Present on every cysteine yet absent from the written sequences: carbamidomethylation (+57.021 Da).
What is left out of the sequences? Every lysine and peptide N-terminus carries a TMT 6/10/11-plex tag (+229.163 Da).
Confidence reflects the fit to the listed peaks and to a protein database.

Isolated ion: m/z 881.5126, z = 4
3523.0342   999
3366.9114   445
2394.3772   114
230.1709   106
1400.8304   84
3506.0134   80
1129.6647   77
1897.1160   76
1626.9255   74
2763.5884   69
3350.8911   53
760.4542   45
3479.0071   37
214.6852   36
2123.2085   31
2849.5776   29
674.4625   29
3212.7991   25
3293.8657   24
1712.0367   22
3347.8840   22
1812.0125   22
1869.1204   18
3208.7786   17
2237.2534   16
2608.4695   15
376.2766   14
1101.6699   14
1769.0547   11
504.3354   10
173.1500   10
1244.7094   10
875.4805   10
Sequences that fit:
- SKPATGEPQKGQPEPAKDQQQK (confidence 90%)
Modified residues: only the fixed ones
Molecular formula: C140[13C]20H265N36[15N]5O46
Calculated mass: 3522.0180 Da
Mass error: +0.9 ppm
From protein: RNA-binding protein 28 (RBM28, Q9NW13)
Residues: 601-622
Species: Homo sapiens
Precursor neutral mass: 3522.021 Da
Marked peaks: y1 at 376.2766, y2 at 504.3354, y4 at 760.4542, y5 at 875.4805, y8 at 1400.8304, y10 at 1626.9255, y12 at 1812.0125, y15 at 2394.3772, y20 at 2849.5776, b2 at 674.4625, b7 at 1129.6647, b10 at 1712.0367, b11 at 1769.0547, b12 at 1897.1160, b14 at 2123.2085, b18 at 2763.5884, a7 at 1101.6699, a12 at 1869.1204, precursor at 3523.0342, tag ion at 230.1709

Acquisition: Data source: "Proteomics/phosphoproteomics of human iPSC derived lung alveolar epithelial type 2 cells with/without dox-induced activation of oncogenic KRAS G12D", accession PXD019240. Organism: Homo sapiens. Conditions of this sample: strain: iPSC line with NKX2-1 GFP and SFTPC tdTomato reporters; material: iPSC-derived alveolar epithelial type 2 cells; genotype: doxycycline-inducible KRAS G12D in AAVS1; extract: whole proteome; tmt mix: doxycycline vs vehicle. The enzyme used for digestion was trypsin. Analysis was carried out on Q Exactive HF-X. The software merged each recognised isotope cluster into one peak at charge 1.